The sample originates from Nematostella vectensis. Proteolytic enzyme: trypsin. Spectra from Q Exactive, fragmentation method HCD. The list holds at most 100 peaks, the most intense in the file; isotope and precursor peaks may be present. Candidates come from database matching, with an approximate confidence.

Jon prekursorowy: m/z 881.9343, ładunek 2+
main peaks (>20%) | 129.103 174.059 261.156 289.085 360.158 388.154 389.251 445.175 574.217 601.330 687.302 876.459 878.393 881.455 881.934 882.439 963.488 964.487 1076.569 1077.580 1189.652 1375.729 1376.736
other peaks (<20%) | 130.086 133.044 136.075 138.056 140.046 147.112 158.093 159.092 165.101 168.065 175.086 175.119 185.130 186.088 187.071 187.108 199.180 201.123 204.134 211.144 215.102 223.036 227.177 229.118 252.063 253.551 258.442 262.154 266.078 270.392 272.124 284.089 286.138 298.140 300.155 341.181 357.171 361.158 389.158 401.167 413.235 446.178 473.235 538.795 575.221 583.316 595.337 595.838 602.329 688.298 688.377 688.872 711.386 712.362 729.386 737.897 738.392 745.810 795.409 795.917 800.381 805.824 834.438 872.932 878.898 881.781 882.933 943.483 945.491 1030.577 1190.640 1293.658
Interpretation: [Acetyl]-MDVGELLSFQPDKGGK
ID confidence: 99%
Chemical formula: C77H123N19O26S
Calculated mass: 1761.8607 Da
Precursor error: -3.8 ppm
Explained intensity: 84%
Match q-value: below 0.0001
Protein match: Beta-catenin-like protein 1 (NEMVEDRAFT_v1g186817, A7S818)
Position in protein: 1-16
Protein's organism: Nematostella vectensis
Neutral mass: 1761.854 Da
Order taken from the database: P11-D12
Peaks accounted for: 129.103 is y1-H2O, 130.086 is y1-NH3, 147.112 is y1, 174.059 is b1, 187.071 is int GE, 187.108 is y2-NH3, 199.180 is int LL-CO, 201.123 is int LS, 204.134 is y2, 215.102 is int DV, 227.177 is int LL, 261.156 is y3, 272.124 is int DVG, 286.138 is int VGE, 289.085 is b2, 300.155 is int GEL, 341.181 is int PDK, 360.158 is a3, 361.158 is a3 isotope, 388.154 is b3, 389.158 is b3 isotope, 389.251 is y4, 401.167 is int DVGE, 445.175 is b4, 446.178 is b4 isotope, 473.235 is y9-H2O++, 538.795 is y10++, 574.217 is b5, 575.221 is b5 isotope, 583.316 is y6-H2O, 595.337 is y11++, 595.838 is y11++ isotope, 601.330 is y6, 602.329 is y6 isotope, 687.302 is b6, 711.386 is y7-H2O, 712.362 is y7-NH3, 729.386 is y7, 737.897 is y14++, 738.392 is y14++ isotope, 795.409 is y15++, 795.917 is y15++ isotope, 800.381 is b7, 872.932 is parent-H2O++, 876.459 is y8, 881.934 is parent++, 882.439 is parent++ isotope, 882.933 is parent++ 2nd isotope, 945.491 is y9-H2O, 963.488 is y9, 964.487 is y9 isotope, 1076.569 is y10, 1077.580 is y10 isotope, 1189.652 is y11, 1375.729 is y13, 1376.736 is y13 isotope